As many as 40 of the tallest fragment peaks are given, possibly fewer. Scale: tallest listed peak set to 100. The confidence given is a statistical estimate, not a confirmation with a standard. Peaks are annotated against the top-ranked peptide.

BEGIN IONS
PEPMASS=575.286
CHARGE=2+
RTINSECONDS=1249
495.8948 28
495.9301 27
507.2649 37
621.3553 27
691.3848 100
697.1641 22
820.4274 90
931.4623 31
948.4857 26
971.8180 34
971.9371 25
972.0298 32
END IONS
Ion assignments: 507.2649 = y_4, 691.3848 = y_6 +AI, 820.4274 = y_7 +E, 948.4857 = y_8 +Q, 931.4623 = y_8-NH3
Peptide: NSQEAIFNAR
Confidence: strong
Chemical formula: C48H76N16O17 | Intensity explained: 59% | Backbone bonds with an ion: 4 of 9 | From protein: Uncharacterized protein (SS50377_12940, V6LRU9) | Residues: 266-275 | Measured neutral mass: 1148.557 Da | Residues the ladder does not order: N1-S2, A5-I6, F7-R10

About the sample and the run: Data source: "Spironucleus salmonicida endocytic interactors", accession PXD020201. Species: Spironucleus salmonicida. Conditions of this sample: extract: native anti-HA co-immunoprecipitation eluate. Proteins were cut into peptides with trypsin. These spectra were measured on Orbitrap Fusion Lumos.